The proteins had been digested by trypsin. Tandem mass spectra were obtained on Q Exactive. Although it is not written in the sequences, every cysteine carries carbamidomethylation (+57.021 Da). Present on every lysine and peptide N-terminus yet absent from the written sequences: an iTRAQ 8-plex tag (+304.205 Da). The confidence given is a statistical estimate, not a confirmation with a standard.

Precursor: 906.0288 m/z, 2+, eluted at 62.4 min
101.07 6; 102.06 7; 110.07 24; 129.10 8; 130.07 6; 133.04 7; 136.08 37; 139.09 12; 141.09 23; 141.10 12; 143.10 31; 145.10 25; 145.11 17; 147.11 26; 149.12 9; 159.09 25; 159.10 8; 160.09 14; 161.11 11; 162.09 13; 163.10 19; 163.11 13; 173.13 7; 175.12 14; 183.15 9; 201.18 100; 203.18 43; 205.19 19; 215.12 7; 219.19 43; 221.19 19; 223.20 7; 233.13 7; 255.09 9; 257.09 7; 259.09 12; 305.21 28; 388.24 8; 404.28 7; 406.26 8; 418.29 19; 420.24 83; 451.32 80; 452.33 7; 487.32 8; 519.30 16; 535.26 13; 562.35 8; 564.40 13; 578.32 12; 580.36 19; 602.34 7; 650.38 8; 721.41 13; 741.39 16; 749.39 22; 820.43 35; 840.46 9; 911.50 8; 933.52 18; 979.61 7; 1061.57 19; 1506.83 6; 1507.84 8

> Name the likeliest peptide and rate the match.
DVTEAIQWIK
P(correct): 0.99

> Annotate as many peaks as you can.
[(101.07, "immonium Q"), (102.06, "immonium E"), (159.09, "immonium W"), (305.21, "cleaved tag"), (420.24, "b1+"), (451.32, "y1+"), (519.30, "b2+"), (564.40, "y2+"), (602.34, "b3-H2O+"), (749.39, "b4+"), (820.43, "b5+"), (933.52, "b6+"), (1061.57, "b7+")]

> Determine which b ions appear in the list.
b1, b2, b4, b5, b6 and b7.